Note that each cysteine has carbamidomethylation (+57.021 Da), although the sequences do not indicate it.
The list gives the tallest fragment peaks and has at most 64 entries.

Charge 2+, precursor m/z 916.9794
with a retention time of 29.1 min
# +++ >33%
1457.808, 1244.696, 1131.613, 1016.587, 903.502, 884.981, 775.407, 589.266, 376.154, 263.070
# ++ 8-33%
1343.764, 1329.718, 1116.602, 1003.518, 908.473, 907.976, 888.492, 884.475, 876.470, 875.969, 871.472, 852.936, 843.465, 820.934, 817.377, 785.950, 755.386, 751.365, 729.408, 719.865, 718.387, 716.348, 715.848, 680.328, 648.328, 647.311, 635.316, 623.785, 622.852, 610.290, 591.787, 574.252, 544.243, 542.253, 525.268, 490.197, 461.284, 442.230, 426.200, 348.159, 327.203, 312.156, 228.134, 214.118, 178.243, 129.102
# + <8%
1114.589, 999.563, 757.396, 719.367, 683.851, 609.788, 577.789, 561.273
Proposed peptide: M[Oxidation]DINVLDIKGQETGRK
Chance of being right: 99%
Alternatives: none in contention
Modified residues: oxidation on M1
Calculated monoisotopic mass: 1831.9462 Da
Error: -1.1 ppm
Share of listed intensity explained: 72%
Bonds covered: 11 of 15
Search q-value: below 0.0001
Protein match: Large ribosomal subunit protein uL4 (rplD, A0A0S3UJA6)
Location: 1-16
Peaks accounted for: y4 = 461.284, y6 = 718.387, y7 = 775.407, y8 = 903.502, y9 = 1016.587, y10 = 1131.613, y11 = 1244.696, y11^2 = 622.852, y12 = 1343.764, y13 = 1457.808, y13^2 = 729.408, y14^2 = 785.950, y15^2 = 843.465, b2 = 263.070, b3 = 376.154, b4 = 490.197, b5 = 589.266, b7 = 817.377, y1-H2O = 129.102, y7-H2O = 757.396, y9-NH3 = 999.563, y10-NH3 = 1114.589, b3-CH4SO = 312.156, b4-CH4SO = 426.200, b5-CH4SO = 525.268, a3 = 348.159, a5 = 561.273, precursor-CH4SO^2 = 884.981, precursor-H2O^2 = 907.976, precursor-NH3^2 = 908.473, NV internal = 214.118, IN internal = 228.134, INV internal = 327.203, DINV internal = 442.230

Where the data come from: This sample is of Prevotella intermedia ATCC 25611 = DSM 20706 origin. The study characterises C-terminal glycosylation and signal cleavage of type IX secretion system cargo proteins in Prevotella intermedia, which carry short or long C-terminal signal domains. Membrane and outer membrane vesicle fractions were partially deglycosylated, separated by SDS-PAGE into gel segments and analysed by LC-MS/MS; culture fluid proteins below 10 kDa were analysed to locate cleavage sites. Sample conditions: strain: ATCC 25611; medium: brain-heart infusion and tryptic soy broth with hemin, vitamin K and cysteine; time: 24 h growth. The peptides result from digestion with trypsin. Data acquired on Orbitrap Fusion Lumos.